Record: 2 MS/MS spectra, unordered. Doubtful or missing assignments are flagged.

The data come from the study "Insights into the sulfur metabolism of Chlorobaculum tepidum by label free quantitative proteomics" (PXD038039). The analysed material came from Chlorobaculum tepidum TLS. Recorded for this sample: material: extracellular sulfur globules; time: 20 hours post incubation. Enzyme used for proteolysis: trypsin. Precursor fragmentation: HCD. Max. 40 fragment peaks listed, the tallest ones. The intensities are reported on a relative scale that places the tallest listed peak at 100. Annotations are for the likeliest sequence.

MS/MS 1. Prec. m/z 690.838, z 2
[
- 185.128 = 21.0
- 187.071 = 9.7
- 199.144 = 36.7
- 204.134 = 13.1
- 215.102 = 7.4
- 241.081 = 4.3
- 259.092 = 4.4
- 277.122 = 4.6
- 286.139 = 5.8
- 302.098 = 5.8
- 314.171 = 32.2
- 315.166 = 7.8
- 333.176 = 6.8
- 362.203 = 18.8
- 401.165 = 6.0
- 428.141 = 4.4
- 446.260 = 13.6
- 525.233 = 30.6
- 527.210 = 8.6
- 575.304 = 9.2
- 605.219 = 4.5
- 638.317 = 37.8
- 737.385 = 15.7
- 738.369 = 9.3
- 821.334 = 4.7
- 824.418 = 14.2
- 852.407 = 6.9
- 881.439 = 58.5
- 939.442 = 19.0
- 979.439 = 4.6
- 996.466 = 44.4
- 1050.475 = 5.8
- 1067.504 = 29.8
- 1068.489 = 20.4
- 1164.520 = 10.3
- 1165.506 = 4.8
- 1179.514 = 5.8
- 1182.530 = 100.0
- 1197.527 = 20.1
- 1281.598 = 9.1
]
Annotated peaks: 362.203 y3 +SQK | 525.233 y4 +M[Dioxidation] | 638.317 y5 +L | 737.385 y6 +V | 824.418 y7 +S | 881.439 y8 +G | 996.466 y9 +D | 1067.504 y10 +A | 1182.530 y11 +D | 1281.598 y12 +V | 199.144 b2 +VV | 314.171 b3 +D | 979.439 y9-NH3 | 1050.475 y10-NH3 | 1164.520 y11-H2O | 1165.506 y11-NH3 | 187.071 int. DA | 215.102 int. VD | 277.122 int. LM[Dioxidation] | 286.139 int. VDA | 302.098 int. DAD | 401.165 int. VDAD
Peptide: VVDADGSVLM[Dioxidation]SQK (90%)
Intensity explained: 73%

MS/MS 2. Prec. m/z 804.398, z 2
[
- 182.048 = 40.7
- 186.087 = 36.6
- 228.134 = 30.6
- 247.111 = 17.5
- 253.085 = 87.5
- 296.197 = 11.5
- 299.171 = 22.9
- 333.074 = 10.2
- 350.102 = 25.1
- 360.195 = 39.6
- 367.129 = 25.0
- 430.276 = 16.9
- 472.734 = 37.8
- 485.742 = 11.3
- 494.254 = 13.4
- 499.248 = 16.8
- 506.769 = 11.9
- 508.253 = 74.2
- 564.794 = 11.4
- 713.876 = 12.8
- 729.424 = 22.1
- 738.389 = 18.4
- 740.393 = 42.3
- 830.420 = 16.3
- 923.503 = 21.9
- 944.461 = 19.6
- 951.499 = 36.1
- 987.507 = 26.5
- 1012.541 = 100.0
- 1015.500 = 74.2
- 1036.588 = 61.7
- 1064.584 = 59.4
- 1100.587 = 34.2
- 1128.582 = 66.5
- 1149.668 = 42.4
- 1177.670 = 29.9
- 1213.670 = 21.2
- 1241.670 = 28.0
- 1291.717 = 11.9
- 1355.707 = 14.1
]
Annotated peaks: 182.048 y1 +M[Dioxidation] | 253.085 y2 +A | 367.129 y3 +N | 830.420 b8 | 944.461 b9 +N | 472.734 b9++ | 1015.500 b10 +A | 508.253 b10++ | 1128.582 b11 +I | 564.794 b11++ | 1241.670 b12 +I | 1355.707 b13 +N | 713.876 b14++ +A | 350.102 y3-NH3 | 951.499 b10-CH4SO | 499.248 b10-H2O++ | 1064.584 b11-CH4SO | 1177.670 b12-CH4SO | 1291.717 b13-CH4SO | 987.507 a10 | 1100.587 a11 | 1213.670 a12 | 186.087 int. NA | 228.134 int. LN | 299.171 int. LNA
Peptide: AM[Oxidation]RPSGTLNAIINAM[Dioxidation] (75%); or AMRP[Oxidation]SGTLNAIINAM[Dioxidation] (15%)